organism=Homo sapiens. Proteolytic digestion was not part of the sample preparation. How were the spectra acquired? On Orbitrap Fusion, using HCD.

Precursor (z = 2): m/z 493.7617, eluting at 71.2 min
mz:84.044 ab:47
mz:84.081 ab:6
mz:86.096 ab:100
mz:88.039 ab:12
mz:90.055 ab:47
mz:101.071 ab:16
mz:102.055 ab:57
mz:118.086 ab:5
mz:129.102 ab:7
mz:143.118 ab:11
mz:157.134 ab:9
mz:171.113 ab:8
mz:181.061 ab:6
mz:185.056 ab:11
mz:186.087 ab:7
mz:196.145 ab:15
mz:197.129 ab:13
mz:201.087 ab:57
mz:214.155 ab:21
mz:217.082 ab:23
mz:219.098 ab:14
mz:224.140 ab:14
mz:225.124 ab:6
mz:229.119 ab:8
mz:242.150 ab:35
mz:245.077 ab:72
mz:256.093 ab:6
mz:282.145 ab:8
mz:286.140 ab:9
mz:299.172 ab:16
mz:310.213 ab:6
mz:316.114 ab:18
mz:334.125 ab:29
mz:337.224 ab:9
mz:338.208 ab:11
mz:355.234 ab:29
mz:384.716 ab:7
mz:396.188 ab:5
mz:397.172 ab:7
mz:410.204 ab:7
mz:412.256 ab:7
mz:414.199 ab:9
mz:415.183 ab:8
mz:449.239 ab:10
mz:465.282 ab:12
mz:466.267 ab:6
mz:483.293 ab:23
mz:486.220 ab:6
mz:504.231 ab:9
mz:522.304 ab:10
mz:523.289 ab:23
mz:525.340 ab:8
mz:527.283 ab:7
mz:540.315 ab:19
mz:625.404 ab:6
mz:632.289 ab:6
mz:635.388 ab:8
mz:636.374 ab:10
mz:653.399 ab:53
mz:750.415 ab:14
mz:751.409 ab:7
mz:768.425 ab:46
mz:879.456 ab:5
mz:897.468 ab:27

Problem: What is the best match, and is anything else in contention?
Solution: QLLQGLDEA (confident)

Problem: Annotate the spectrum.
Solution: 86.096 L/I immonium; 245.077 internal DE; 102.055 E immonium; 201.087 y2-H2O; 653.399 b6; 84.044 E-H2O immonium; 90.055 y1; 768.425 b7; 242.150 b2; 355.234 b3; 334.125 y3; 897.468 b8; 523.289 b5-NH3; 217.082 internal DE-CO; 483.293 b4; 214.155 a2; 540.315 b5; 316.114 y3-H2O; 299.172 internal LQG; 101.071 a1; 224.140 b2-H2O; 219.098 y2; 750.415 b7-H2O; 465.282 b4-H2O; 88.039 D immonium; 338.208 b3-NH3; 143.118 internal GL-CO; 636.374 b6-NH3; 522.304 b5-H2O; 414.199 internal QGLD; 504.231 y5; 286.140 internal GLD; 337.224 b3-H2O; 415.183 internal GLDE; 635.388 b6-H2O; 229.119 internal LD; 171.113 internal GL; 412.256 internal LLQG; 186.087 internal QG; 486.220 y5-H2O; 466.267 b4-NH3; 632.289 y6; 225.124 b2-NH3; 625.404 a6; 879.456 b8-H2O

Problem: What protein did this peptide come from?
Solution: Centromere protein F (CENPF, P49454), residues 2484 to 2492.